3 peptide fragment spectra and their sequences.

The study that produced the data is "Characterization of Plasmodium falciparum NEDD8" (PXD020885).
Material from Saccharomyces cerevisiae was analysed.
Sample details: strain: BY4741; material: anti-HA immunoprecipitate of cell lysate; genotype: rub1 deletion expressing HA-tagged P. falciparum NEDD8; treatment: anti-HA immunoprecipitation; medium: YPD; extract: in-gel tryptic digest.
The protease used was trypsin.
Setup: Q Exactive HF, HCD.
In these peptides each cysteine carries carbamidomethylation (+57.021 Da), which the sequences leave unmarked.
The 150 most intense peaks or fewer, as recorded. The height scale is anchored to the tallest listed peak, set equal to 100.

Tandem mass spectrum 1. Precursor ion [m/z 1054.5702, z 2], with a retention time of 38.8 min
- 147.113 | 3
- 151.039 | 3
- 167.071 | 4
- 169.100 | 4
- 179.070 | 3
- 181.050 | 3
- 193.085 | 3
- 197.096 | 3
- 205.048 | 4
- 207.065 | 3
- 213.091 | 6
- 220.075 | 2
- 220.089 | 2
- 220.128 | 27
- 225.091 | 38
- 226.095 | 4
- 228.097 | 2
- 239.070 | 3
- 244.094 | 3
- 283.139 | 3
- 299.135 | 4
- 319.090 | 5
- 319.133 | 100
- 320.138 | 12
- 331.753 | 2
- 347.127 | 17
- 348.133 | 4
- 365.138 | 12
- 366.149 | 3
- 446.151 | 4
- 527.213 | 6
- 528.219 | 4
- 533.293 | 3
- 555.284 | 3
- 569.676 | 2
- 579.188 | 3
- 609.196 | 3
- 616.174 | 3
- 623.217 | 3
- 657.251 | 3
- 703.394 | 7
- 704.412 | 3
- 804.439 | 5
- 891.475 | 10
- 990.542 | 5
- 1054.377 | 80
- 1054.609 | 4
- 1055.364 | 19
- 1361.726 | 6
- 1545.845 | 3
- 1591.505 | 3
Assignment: AGSTVFALGTNVVSTGLGTIDK [high]
Source protein: Tricalbin-2 (TCB2, P48231)
Observed mass: 2107.126 Da
Order not shown by the fragments: A1-F6, A7-L8, G9-V12, S14-T15, G16-L17, G18-D21
Fragment matches:
147.113: y1
533.293: y5
703.394: y7
891.475: y9
990.542: y10
1361.726: y14
1545.845: y16
299.135: b4-H2O

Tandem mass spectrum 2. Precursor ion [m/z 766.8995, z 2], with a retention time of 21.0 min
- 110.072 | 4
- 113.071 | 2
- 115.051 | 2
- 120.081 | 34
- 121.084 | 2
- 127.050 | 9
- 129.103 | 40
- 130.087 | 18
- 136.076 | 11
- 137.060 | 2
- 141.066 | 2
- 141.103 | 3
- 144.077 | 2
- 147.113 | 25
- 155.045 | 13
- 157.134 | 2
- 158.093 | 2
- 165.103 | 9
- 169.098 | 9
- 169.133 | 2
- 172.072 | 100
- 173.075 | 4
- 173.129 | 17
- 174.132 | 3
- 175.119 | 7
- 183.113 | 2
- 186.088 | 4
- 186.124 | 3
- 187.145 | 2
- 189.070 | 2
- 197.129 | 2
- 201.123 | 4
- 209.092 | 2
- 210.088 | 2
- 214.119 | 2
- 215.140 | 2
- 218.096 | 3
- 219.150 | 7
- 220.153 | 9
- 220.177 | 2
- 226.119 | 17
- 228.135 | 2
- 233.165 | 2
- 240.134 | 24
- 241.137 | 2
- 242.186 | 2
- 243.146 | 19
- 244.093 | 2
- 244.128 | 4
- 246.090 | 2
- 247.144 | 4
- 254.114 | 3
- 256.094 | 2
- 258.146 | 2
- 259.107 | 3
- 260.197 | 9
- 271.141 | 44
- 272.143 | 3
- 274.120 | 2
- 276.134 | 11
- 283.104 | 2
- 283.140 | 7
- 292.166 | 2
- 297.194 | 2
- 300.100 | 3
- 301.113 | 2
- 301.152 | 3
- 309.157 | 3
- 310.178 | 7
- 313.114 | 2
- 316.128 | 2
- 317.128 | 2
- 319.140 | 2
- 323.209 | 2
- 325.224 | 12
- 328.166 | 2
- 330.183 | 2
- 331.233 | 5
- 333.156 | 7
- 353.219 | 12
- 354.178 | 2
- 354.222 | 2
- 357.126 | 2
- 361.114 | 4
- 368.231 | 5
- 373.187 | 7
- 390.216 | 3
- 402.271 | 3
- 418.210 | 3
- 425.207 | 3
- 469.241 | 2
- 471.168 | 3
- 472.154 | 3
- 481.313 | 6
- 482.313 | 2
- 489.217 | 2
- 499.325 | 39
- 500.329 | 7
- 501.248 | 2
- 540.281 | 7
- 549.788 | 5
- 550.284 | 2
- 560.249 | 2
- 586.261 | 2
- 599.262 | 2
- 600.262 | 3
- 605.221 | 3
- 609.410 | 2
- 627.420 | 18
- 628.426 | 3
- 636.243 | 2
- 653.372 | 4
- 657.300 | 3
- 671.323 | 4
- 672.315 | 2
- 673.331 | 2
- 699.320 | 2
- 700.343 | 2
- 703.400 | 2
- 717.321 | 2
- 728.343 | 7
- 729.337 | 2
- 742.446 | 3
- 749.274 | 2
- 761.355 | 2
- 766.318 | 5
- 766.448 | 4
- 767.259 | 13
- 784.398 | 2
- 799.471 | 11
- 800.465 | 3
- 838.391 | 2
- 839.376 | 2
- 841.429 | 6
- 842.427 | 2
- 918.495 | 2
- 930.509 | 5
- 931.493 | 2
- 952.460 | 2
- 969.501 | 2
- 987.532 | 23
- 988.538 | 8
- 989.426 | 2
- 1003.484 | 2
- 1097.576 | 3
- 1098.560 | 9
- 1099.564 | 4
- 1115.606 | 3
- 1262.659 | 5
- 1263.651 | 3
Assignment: GNVFQGMGDKPAAIK [very high]
Source protein: Alanine--tRNA ligase, mitochondrial (ALA1, P40825)
Observed mass: 1531.784 Da
Order not shown by the fragments: G1-N2
Fragment matches:
147.113: y1
260.197: y2
331.233: y3
402.271: y4
499.325: y5
627.420: y6
742.446: y7
799.471: y8
930.509: y9
987.532: y10
1262.659: y12
172.072: b2
271.141: b3
418.210: b4
129.103: y1-H2O
130.087: y1-NH3
242.186: y2-H2O
1097.576: y11-H2O
1098.560: y11-NH3
549.788: y11-NH3(2+)
155.045: b2-NH3
254.114: b3-NH3
586.261: b6-NH3
144.077: a2
243.146: a3
390.216: a4
141.103: int. PA-CO
158.093: int. QG-CO
169.098: int. PA
186.088: int. QG
186.124: int. NV-CO
189.070: int. GM
214.119: int. NV
219.150: int. VF-CO
240.134: int. PAA
244.128: int. DK
246.090: int. GMG
247.144: int. VF
276.134: int. FQ
297.194: int. KPA
301.152: int. GDK
317.128: int. QGM
333.156: int. FQG
353.219: int. PAAI
368.231: int. KPAA
120.081: Imm-F
121.084: Imm-F iso1
173.075: b2 iso1
241.137: int. PAA iso1
272.143: b3 iso1
354.222: int. PAAI iso1
500.329: y5 iso1
628.426: y6 iso1
988.538: y10 iso1
1099.564: y11-NH3 iso1

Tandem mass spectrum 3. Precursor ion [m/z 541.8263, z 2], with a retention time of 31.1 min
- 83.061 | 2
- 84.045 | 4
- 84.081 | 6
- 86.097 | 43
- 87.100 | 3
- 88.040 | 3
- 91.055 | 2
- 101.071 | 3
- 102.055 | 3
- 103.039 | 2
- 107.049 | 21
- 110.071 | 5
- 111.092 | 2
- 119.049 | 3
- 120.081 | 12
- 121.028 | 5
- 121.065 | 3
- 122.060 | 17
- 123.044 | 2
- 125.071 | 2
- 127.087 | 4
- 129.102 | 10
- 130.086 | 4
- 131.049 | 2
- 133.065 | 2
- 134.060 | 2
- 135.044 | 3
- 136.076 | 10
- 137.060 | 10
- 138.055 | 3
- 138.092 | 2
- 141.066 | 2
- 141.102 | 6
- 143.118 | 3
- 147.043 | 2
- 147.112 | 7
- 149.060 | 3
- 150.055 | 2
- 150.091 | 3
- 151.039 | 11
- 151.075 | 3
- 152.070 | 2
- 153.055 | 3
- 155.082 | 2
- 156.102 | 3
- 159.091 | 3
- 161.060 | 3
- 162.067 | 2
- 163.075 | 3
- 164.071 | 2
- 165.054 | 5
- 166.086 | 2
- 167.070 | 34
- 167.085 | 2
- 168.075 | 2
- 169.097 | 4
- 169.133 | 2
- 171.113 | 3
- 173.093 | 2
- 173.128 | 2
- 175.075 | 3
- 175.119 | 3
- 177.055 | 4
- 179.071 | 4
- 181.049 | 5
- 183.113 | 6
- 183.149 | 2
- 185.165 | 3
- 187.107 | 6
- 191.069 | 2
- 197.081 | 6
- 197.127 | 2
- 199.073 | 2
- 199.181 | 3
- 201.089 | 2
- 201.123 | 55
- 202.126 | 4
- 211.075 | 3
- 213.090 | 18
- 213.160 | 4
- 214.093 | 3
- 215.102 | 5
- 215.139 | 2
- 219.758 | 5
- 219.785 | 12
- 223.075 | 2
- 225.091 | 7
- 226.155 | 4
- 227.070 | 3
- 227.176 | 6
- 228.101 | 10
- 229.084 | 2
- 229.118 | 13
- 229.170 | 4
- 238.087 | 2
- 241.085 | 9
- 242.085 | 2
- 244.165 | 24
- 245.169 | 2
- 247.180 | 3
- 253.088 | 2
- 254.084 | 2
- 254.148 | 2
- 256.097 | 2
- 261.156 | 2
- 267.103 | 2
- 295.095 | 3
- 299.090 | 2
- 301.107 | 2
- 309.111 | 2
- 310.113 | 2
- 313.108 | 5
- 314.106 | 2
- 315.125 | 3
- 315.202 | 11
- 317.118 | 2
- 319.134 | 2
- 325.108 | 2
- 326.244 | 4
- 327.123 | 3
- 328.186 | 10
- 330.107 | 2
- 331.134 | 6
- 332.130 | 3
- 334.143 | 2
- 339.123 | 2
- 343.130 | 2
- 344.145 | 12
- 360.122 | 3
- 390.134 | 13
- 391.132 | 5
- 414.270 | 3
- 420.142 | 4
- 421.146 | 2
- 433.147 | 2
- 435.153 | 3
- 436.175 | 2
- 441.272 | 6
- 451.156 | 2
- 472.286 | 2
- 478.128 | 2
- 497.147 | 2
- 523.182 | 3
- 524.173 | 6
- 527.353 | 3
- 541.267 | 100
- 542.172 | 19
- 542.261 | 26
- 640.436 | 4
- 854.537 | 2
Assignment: DLDVILVAPK [very high]
Source protein: Ketol-acid reductoisomerase, mitochondrial (ILV5, P06168)
Observed mass: 1081.638 Da
Order not shown by the fragments: D1-L2
Fragment matches:
147.112: y1
244.165: y2
315.202: y3
414.270: y4
527.353: y5
640.436: y6
854.537: y8
229.118: b2
344.145: b3
129.102: y1-H2O
130.086: y1-NH3
226.155: y2-H2O
88.040: a1
201.123: a2
326.244: int. VIL
328.186: int. LDV
441.272: int. LDVI
84.081: Imm-K-NH3
86.097: Imm-L/I
87.100: Imm-L/I iso1
202.126: a2 iso1
245.169: y2 iso1